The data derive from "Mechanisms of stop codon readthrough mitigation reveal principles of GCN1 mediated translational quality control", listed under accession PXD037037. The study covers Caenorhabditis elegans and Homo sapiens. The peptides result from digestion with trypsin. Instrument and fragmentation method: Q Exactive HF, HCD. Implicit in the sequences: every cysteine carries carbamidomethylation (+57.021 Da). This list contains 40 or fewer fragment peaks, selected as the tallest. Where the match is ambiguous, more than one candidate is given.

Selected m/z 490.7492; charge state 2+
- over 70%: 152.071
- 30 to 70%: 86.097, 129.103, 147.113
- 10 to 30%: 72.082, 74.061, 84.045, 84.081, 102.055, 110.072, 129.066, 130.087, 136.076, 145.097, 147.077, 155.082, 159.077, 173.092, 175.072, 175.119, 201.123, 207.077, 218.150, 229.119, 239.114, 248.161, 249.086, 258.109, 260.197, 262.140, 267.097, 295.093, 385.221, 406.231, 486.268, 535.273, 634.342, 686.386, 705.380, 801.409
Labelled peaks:
147.113 → y1
218.150 → y2
406.231 → y4
535.273 → y5
634.342 → y6
705.380 → y7
175.072 → b2
129.103 → y1-H2O
130.087 → y1-NH3
201.123 → y2-NH3
258.109 → b3-H2O
147.077 → a2
72.082 → Imm-V
74.061 → Imm-T
84.045 → Imm-E-H2O
84.081 → Imm-K-NH3
102.055 → Imm-E
Hits:
1) SSTAVESTAK: 99%
Mods: none
Theoretical neutral mass: 979.4822 Da
Mass error: +1.7 ppm
Explained intensity: 44%
Bond coverage: 7 of 9
Source protein: Zinc finger CCCH domain-containing protein 15 homolog (F27D4.4, Q93618)
Protein's organism: Caenorhabditis elegans